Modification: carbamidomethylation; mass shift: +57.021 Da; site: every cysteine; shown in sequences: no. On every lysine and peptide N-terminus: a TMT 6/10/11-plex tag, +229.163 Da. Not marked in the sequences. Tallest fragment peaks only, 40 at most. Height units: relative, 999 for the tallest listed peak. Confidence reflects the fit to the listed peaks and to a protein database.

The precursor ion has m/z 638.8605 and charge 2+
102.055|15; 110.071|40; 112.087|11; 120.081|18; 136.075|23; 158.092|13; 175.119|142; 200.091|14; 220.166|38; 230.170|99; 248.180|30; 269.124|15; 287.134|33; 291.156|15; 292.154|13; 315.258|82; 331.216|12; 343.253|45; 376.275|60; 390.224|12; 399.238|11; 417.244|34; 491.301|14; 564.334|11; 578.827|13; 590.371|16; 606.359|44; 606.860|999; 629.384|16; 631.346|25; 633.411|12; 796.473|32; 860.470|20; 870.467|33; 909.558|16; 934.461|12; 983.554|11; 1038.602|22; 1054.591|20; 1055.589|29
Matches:
#1 IM(+15.99)QLEIER (confidence 90%)
Molecular formula: C52[13C]4H98N13[15N]O17S
Calculated mass: 1275.7060 Da
Mass error: +0.4 ppm
Explained intensity: 76%
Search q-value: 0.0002
Observed mass: 1275.706 Da
Matched peaks: prec-CH4SO++ at 606.86 | y1 at 175.12 | tag ion at 230.17 | a1 at 315.26 | b1 at 343.25 | y3 at 417.24 | y7-CH4SO at 870.47 | y2-NH3 at 287.13 | b5-CH4SO at 796.47 | b7-CH4SO at 1038.60 | b5 at 860.47 | b6-CH4SO at 909.56 | immonium E at 102.06 | y1-NH3 at 158.09 | y7 at 934.46 | immonium R-NH3 at 112.09

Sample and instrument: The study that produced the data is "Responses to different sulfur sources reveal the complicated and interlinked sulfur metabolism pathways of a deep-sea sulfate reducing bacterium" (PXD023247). organism=Oceanidesulfovibrio marinus. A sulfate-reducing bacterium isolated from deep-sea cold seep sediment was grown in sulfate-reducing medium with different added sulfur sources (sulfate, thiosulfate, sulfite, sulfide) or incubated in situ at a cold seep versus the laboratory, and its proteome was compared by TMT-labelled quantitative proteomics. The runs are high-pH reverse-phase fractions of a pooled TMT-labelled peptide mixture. The sample: run type: fraction series; strain: CS1; material: cells. Proteins were subjected to digestion with trypsin. Fragmentation by HCD; spectra measured on Q Exactive Plus.